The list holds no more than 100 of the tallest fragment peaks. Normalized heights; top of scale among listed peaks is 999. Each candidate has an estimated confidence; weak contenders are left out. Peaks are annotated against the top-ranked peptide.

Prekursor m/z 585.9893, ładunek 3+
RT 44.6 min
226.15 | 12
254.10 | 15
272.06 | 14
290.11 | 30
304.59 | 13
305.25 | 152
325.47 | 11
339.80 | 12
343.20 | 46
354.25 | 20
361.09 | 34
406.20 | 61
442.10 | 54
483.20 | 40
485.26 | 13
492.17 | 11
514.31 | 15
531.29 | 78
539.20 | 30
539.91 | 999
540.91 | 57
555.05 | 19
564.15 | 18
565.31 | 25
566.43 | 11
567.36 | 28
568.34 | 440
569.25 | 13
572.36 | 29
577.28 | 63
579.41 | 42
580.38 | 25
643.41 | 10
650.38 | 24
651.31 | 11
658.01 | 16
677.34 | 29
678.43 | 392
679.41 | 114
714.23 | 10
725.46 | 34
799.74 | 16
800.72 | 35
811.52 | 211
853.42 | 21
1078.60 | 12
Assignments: 565.31 is y2 | 725.46 is y3 | 853.42 is y4 | 1078.60 is y6 | 539.91 is y6(2+) | 442.10 is b1 | 579.41 is b2 | 290.11 is b2(2+) | 678.43 is b3 | 650.38 is a3 | 566.43 is y2 M+1 | 679.41 is b3 M+1
Putative peptide: [TMTpro]-HHVPQQC[Carbamidomethyl]NK[TMTpro] (0.99)
PTMs: a TMTpro tag on the N-terminus, carbamidomethylation on C7 and a TMTpro tag on K9 | Molecular formula: C63[13C]14H124N20[15N]4O20S | Mass error: -2.0 ppm | Share of listed intensity explained: 52% | Bond coverage: 6 of 8 | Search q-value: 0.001 | Protein: Dual E2 ubiquitin-conjugating enzyme/E3 ubiquitin-protein ligase BIRC6 (BIRC6, Q9NR09) | Residues: 3667-3675 | Observed mass: 1754.946 Da

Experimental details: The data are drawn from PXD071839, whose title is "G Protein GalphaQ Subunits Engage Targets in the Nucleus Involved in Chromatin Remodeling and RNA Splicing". The sample was prepared from Homo sapiens. Experimental condition: strain: HEK293A; material: cells; extract: streptavidin pulldown of biotinylated proteins; multiplexed conditions: Galphaq(Q209L)-TurboID, Galphaq(wild type)-TurboID, TurboID-CaaX control. Protein cleavage by trypsin. Run on Orbitrap Fusion, fragmented with CID. Expect fragment mass errors of up to 0.5 m/z.